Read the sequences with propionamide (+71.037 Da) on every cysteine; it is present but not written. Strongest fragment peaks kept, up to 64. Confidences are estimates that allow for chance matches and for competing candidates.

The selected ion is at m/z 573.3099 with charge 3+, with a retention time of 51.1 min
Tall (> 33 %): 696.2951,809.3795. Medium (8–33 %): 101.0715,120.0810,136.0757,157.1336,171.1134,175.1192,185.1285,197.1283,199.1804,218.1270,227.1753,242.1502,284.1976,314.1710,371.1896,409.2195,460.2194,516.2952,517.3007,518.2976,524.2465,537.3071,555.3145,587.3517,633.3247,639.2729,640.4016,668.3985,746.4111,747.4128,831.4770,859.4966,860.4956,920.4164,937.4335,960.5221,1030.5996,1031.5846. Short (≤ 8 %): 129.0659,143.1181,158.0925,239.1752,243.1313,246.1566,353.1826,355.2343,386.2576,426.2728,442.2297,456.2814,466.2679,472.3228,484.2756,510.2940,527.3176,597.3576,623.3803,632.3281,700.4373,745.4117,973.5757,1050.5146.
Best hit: LALEAGLLQIGDDYAR
Match confidence: firm
Modifications: none; Elemental formula: C76H124N20O25; Calculated monoisotopic mass: 1716.9046 Da; Precursor mass error: +1.9 ppm; Bonds covered: 11 of 15; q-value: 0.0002; Residues whose order the peaks leave open: L1-A2, L3-G6
Labelled peaks: 101.0715 [imm(Q)]; 129.0659 [internal-AG]; 136.0757 [imm(Y)]; 143.1181 [internal-GL-CO]; 157.1336 [a2]; 158.0925 [y1-NH3]; 171.1134 [internal-GL]; 175.1192 [y1]; 185.1285 [b2]; 199.1804 [internal-LL-CO]; 227.1753 [internal-LL]; 242.1502 [internal-LQ]; 246.1566 [y2]; 284.1976 [internal-GLL]; 314.1710 [internal-ALE]; 355.2343 [internal-LLQ]; 371.1896 [internal-LEAG]; 409.2195 [y3]; 460.2194 [y8-H2O(2+)]; 524.2465 [y4]; 527.3176 [a6]; 537.3071 [b6-H2O]; 555.3145 [b6]; 639.2729 [y5]; 640.4016 [a7]; 668.3985 [b7]; 696.2951 [y6]; 809.3795 [y7]; 920.4164 [y8-NH3]; 937.4335 [y8]; 1050.5146 [y9]

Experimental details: The sample was digested using trypsin. Instrument | Q Exactive.